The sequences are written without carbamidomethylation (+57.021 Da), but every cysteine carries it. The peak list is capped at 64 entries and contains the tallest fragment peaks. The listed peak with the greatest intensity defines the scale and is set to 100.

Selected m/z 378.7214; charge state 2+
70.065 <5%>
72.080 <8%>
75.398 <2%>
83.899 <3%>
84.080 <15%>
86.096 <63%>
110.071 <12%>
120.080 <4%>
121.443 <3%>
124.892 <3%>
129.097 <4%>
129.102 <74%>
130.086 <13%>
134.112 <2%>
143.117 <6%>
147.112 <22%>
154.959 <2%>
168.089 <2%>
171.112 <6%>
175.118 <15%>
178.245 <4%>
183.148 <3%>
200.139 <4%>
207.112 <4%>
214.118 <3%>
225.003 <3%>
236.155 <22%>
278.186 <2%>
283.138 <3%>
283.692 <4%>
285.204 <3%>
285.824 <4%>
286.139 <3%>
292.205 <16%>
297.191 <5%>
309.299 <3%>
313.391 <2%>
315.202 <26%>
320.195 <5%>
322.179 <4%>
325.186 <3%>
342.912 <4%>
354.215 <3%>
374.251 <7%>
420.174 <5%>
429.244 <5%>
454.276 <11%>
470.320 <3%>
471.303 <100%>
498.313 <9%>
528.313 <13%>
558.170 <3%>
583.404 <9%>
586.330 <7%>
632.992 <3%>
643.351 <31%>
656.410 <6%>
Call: IGDPAKR, 95%
Mods: none | Calculated mass: 755.4290 Da | Intensity explained: 50% | Protein match: Chaperone protein DnaK (dnaK, A0A2G8I9B2) | Protein positions: 50-56
Peak assignments: 70.065 [immonium P], 84.080 [immonium K-NH3], 86.096 [immonium L/I], 143.117 [a_2], 171.112 [b_2], 175.118 [y_1], 200.139 [internal AK], 236.155 [y_4++], 285.204 [y_2-H2O], 286.139 [b_3], 297.191 [internal PAK], 322.179 [y_6++], 374.251 [y_3], 454.276 [y_4-NH3], 471.303 [y_4], 586.330 [y_5], 643.351 [y_6]
Probable co-eluting peptide: VKVNPAK [z=2] - 147.112 [y_1], 315.202 [y_3], 429.244 [y_4], 528.313 [y_5], 656.410 [y_6]

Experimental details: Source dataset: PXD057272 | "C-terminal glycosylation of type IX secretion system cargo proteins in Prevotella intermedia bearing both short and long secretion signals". The sample comes from Prevotella intermedia ATCC 25611 = DSM 20706. The sample: strain: ATCC 25611; medium: brain-heart infusion and tryptic soy broth with hemin, vitamin K and cysteine; time: 24 h growth. Proteolysis: trypsin. Spectra from Orbitrap Fusion Lumos.